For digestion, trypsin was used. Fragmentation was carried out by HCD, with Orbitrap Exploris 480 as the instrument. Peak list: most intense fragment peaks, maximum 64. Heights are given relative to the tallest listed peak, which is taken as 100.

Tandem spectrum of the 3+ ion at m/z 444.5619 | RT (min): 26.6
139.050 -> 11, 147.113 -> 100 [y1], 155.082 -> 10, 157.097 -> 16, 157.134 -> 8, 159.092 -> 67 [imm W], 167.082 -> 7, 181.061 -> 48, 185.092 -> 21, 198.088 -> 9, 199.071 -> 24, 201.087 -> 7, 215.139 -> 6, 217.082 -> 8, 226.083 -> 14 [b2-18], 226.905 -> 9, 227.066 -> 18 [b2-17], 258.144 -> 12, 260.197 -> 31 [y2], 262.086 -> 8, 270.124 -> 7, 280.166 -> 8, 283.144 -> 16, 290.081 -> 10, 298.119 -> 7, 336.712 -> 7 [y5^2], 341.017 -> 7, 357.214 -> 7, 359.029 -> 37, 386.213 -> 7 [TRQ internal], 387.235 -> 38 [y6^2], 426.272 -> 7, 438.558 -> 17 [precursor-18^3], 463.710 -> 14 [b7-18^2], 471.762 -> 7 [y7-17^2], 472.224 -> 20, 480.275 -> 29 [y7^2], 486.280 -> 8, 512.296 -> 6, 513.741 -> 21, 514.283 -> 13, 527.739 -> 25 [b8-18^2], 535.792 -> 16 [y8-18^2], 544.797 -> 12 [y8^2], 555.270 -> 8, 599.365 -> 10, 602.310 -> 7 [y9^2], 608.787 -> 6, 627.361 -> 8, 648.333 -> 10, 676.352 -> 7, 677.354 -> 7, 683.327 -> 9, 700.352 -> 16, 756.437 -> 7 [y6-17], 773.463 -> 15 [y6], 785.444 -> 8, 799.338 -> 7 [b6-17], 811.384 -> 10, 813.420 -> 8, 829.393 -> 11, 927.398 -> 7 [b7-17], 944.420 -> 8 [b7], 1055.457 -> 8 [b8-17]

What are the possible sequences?
1. QDEWTRQQIK, 0.99

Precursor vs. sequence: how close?
The expected m/z is 444.5616, making the error +0.7 ppm.

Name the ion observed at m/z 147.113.
Ion: y1. m/z: 147.113. Corresponds to the last residue (K), charge 1+.